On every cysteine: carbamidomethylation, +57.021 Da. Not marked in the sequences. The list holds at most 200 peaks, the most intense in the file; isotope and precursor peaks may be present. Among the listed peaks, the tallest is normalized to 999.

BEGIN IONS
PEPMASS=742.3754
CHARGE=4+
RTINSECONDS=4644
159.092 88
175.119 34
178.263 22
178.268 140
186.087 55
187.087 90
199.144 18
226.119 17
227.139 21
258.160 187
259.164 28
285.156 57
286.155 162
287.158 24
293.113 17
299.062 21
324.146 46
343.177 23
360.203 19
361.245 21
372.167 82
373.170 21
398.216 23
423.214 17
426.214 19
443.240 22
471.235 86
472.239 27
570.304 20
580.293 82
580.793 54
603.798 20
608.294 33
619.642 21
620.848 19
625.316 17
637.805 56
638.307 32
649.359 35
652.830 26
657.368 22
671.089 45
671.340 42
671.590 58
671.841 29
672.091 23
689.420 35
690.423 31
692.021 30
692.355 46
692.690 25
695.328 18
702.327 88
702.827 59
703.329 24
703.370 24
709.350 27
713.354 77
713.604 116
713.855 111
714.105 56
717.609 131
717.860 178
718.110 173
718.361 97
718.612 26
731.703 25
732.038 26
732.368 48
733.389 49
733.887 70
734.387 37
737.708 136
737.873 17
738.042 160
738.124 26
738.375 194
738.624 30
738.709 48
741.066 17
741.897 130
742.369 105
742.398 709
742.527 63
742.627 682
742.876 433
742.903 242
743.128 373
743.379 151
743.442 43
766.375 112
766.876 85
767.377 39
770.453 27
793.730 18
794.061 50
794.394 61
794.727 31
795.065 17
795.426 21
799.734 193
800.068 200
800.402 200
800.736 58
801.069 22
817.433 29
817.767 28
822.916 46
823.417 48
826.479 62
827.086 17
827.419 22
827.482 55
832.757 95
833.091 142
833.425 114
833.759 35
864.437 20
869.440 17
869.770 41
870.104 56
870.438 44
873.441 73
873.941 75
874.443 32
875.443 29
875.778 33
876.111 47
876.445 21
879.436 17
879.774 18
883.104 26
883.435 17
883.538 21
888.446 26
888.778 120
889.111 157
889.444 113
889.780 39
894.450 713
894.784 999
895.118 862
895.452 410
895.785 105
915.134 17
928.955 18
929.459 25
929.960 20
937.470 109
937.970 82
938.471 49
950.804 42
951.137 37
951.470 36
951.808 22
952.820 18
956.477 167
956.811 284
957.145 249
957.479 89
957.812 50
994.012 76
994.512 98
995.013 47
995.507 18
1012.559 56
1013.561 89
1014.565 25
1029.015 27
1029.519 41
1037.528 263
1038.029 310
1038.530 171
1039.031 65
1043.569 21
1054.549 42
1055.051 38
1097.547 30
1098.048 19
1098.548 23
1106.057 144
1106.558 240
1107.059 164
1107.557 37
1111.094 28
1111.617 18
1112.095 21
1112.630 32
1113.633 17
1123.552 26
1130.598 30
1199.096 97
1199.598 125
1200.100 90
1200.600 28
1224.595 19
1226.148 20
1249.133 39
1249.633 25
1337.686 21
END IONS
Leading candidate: VWGQVWHSIQTLKEDCNRLQQGQR, probability 0.99
PTMs: only the fixed ones
Molecular formula: C128H200N42O38S
Precursor mass error: -0.2 ppm
Species: Homo sapiens
Peak identities: imm W (159.092); y1 (175.119); internal GQ (186.087); a2 (258.160); a2 iso1 (259.164); internal GQV (285.156); b2 (286.155); b2 iso1 (287.158); internal WH (324.146); b3 (343.177); y3 (360.203); internal WGQ (372.167); internal KED (373.170); internal VWH (423.214); a4 (443.240); b4 (471.235); b4 iso1 (472.239); b5 (570.304); y9^2+ (580.293); y9^2+ iso1 (580.793); y15^3+ (625.316); y10^2+ (637.805); y10^2+ iso1 (638.307); b11-H2O^2+ (652.830); y22^4+ (671.089); y22^4+ iso1 (671.340); y22^4+ iso2 (671.590); y22^4+ iso3 (671.841); y17^3+ (692.021); y17^3+ iso1 (692.355); y17^3+ iso2 (692.690); y11^2+ (702.327); y11^2+ iso1 (702.827); y11^2+ iso2 (703.329); y23^4+ (717.609); y23^4+ iso1 (717.860); y23^4+ iso2 (718.110); y23^4+ iso3 (718.361); y18^3+ (737.708); parent-H2O^4+ (737.873); y18^3+ iso1 (738.042); parent-NH3^4+ (738.124); y18^3+ iso2 (738.375); y18^3+ iso3 (738.709); y12^2+ (766.375); y12^2+ iso1 (766.876); y12^2+ iso2 (767.377); y19^3+ (799.734); y19^3+ iso1 (800.068); y19^3+ iso2 (800.402); y19^3+ iso3 (800.736); y13^2+ (822.916); y13^2+ iso1 (823.417); b20^3+ (827.086); b20^3+ iso1 (827.419); y20^3+ (832.757); y20^3+ iso1 (833.091); y20^3+ iso2 (833.425); y20^3+ iso3 (833.759); y14-H2O^2+ (864.437); b21^3+ (869.770); b21^3+ iso1 (870.104); b21^3+ iso2 (870.438); y14^2+ (873.441); y14^2+ iso1 (873.941); y14^2+ iso2 (874.443); b22^3+ (888.778); b22^3+ iso1 (889.111); b22^3+ iso2 (889.444); b22^3+ iso3 (889.780); y22^3+ (894.450); y22^3+ iso1 (894.784); y22^3+ iso2 (895.118); y22^3+ iso3 (895.452); y15-NH3^2+ (928.955); y15-NH3^2+ iso1 (929.459); y15-NH3^2+ iso2 (929.960); y15^2+ (937.470); y15^2+ iso1 (937.970); y15^2+ iso2 (938.471); y23^3+ (956.477); y23^3+ iso1 (956.811); y23^3+ iso2 (957.145); y23^3+ iso3 (957.479); y16^2+ (994.012); y16^2+ iso1 (994.512); y16^2+ iso2 (995.013); y16^2+ iso3 (995.507); y17-NH3^2+ (1029.015); y17-NH3^2+ iso1 (1029.519); y17^2+ (1037.528); y17^2+ iso1 (1038.029); y17^2+ iso2 (1038.530); y17^2+ iso3 (1039.031); y18-NH3^2+ (1097.547); y18-NH3^2+ iso1 (1098.048); y18-NH3^2+ iso2 (1098.548); y18^2+ (1106.057); y18^2+ iso1 (1106.558); y18^2+ iso2 (1107.059); y18^2+ iso3 (1107.557); y19^2+ (1199.096); y19^2+ iso1 (1199.598); y19^2+ iso2 (1200.100); y19^2+ iso3 (1200.600)

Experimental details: Sample organism: Homo sapiens. Monomeric IKKbeta incubated with an IkBalpha peptide, crosslinked with EDC (zero-length) or BS3 (amine-reactive), digested and analysed on an Orbitrap Fusion Lumos for crosslink identification. Sample conditions: material: recombinant IKKbeta with IkBalpha peptide. Digestion enzyme: trypsin. Which instrument? Orbitrap Fusion Lumos.